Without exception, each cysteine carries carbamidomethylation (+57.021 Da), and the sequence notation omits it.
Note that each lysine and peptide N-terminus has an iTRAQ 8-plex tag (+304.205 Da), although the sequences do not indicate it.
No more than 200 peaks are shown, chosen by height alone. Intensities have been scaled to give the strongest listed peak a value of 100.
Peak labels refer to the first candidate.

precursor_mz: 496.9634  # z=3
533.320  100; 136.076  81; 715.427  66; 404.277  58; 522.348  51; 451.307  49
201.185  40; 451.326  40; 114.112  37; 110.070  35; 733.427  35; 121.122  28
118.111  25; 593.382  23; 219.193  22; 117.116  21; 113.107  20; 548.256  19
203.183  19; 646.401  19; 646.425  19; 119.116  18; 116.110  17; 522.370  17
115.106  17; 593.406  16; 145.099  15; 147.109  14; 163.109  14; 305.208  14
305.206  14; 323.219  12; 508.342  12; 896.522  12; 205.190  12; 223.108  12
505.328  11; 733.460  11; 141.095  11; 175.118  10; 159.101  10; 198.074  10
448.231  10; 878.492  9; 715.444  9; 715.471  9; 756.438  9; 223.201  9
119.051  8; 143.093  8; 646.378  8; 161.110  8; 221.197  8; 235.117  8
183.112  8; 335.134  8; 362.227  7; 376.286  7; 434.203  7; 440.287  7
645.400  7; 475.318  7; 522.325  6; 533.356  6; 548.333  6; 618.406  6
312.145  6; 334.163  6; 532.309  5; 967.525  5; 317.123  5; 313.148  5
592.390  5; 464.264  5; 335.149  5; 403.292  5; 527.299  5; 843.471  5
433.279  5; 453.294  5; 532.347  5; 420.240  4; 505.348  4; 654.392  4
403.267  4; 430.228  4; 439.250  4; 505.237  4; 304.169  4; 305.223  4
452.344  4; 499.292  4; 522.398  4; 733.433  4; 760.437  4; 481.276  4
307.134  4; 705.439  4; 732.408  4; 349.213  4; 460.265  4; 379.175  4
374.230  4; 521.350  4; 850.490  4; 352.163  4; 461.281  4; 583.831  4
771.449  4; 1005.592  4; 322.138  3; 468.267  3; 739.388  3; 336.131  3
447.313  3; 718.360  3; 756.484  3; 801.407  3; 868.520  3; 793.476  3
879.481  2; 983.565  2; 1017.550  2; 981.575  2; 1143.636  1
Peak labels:
- b2, 533.32
- imm. Y, 136.08
- b4-H2O, 715.43
- b1, 404.28
- y2, 522.35
- y1, 451.33
- reporter ion, 114.11
- reporter ion, 121.12
- reporter ion, 118.11
- y3, 593.38
- reporter ion, 117.12
- reporter ion, 113.11
- b3, 646.40
- reporter ion, 119.12
- reporter ion, 116.11
- reporter ion, 115.11
- tag ion, 305.21
- a2, 505.33
- b5-H2O, 878.49
- y4, 756.44
- a1, 376.29
- a3, 618.41
- b6, 967.53
- y5, 843.47
- b4, 733.43
- a4, 705.44
- internal SYA, 322.14
- b5-H2O 13C, 879.48
Rank 1: VEISYAAK
Match confidence: 0.99
Alternatives: none
Modifications: only the fixed ones
Elemental formula: C54[13C]14H113N15[15N]2O19
Error: -8.4 ppm
Matched intensity: 47%
Bond coverage: 7 of 7
Stretches of unproven order: none

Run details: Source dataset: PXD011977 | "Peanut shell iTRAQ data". Organism: Arachis hypogaea. Experimental condition: run type: fraction series; material: shell; extract: high-pH reversed-phase peptide fraction; itraq channels: mixed treatment conditions. The peptides result from digestion with trypsin. Tandem mass spectra were obtained on TripleTOF 5600.